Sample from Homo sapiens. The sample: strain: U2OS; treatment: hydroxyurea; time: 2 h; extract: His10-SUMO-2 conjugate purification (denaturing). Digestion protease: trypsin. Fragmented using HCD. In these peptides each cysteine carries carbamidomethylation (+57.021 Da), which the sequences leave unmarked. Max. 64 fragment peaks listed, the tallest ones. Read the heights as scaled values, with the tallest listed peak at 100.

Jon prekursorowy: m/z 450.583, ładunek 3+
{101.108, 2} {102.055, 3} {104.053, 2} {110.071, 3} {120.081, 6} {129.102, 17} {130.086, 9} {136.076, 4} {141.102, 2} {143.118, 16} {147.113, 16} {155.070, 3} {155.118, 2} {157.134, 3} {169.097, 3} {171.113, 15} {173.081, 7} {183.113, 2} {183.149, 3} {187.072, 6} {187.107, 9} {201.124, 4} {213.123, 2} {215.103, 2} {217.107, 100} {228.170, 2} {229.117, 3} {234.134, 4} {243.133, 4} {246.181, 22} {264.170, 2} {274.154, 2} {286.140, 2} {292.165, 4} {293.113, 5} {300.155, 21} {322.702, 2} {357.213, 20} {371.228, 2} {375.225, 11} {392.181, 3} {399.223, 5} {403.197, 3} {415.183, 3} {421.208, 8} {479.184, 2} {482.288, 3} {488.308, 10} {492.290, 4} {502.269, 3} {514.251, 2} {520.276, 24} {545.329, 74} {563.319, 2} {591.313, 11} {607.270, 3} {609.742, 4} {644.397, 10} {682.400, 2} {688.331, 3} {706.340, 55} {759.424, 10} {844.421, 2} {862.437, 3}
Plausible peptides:
1. KYEVADVGIEVK [0.99]
Elemental formula: C61H100N14O20; Protein's organism: Homo sapiens; Residues the ladder does not order: K1-Y2
Peaks accounted for:
101.108,a1
102.055,imm E
129.102,y1-18
130.086,y1-17
136.076,imm Y
143.118,int(VA-28)
147.113,y1
171.113,int(VA)
187.072,int(AD)
187.107,int(DV-28)
201.124,int(EV-28)
215.103,int(DV)
228.170,y2-18
229.117,int(EV)
243.133,int(IE)
246.181,y2
264.170,a2
274.154,b2-18
286.140,int(VAD)
292.165,b2
293.113,int(YE)
300.155,int(EVA)
322.702,y6^2+
357.213,y3-18
375.225,y3
392.181,int(YEV)
399.223,int(VGIE)
403.197,b3-18
415.183,int(EVAD)
421.208,b3
488.308,y4
502.269,b4-18
520.276,b4
545.329,y5
563.319,a5
591.313,b5
644.397,y6
688.331,b6-18
706.340,b6
759.424,y7
844.421,b8-18
862.437,b8